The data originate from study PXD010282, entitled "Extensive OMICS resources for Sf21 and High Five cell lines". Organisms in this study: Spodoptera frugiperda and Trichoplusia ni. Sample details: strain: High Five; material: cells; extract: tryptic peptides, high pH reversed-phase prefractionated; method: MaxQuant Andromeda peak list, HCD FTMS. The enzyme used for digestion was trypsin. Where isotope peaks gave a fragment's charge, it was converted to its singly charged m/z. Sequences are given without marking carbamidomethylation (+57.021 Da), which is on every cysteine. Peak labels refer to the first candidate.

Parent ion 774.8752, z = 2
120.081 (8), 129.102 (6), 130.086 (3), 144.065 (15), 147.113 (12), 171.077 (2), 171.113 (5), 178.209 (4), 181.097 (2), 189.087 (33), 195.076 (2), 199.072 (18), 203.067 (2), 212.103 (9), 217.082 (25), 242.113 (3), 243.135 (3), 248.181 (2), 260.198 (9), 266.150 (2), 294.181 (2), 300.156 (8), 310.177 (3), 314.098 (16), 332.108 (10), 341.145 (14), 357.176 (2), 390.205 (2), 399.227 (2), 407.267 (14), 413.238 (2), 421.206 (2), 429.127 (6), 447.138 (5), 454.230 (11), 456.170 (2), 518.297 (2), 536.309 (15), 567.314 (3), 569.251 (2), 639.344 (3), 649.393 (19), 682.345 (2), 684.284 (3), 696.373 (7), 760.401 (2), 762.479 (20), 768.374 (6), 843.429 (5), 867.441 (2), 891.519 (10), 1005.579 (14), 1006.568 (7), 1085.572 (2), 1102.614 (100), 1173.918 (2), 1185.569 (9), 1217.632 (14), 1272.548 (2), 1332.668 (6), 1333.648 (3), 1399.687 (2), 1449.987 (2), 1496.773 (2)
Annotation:
| m/z | ion |
|---|---|
| 147.113 | y1 |
| 260.198 | y2 |
| 407.267 | y3 |
| 536.309 | y4 |
| 649.393 | y5 |
| 762.479 | y6 |
| 891.519 | y7 |
| 1102.614 | y9 |
| 1217.632 | y10 |
| 1332.668 | y11 |
| 217.082 | b2 |
| 332.108 | b3 |
| 447.138 | b4 |
| 129.102 | y1-H2O |
| 130.086 | y1-NH3 |
| 518.297 | y4-H2O |
| 199.072 | b2-H2O |
| 314.098 | b3-H2O |
| 429.127 | b4-H2O |
| 189.087 | a2 |
| 212.103 | internal PN |
| 243.135 | internal EL |
| 341.145 | internal PNE |
| 357.176 | internal NEL |
| 390.205 | internal LEF |
| 454.230 | internal PNEL |
| 456.170 | internal DPNE |
| 567.314 | internal PNELL |
| 120.081 | F immonium |
First choice: DTDDPNELLEFLK
Confidence: almost certain, 99%
Chemical formula: C68H105N15O26
Calculated mass: 1547.7355 Da
Backbone bonds with an ion: 10 of 12
Source protein: Carboxylic ester hydrolase (LOC113497344, A0A7E5VX24)
Position in protein: 264-276
Taxon: Trichoplusia ni
Order not fixed by the main ion series: D1-T2, P5-N6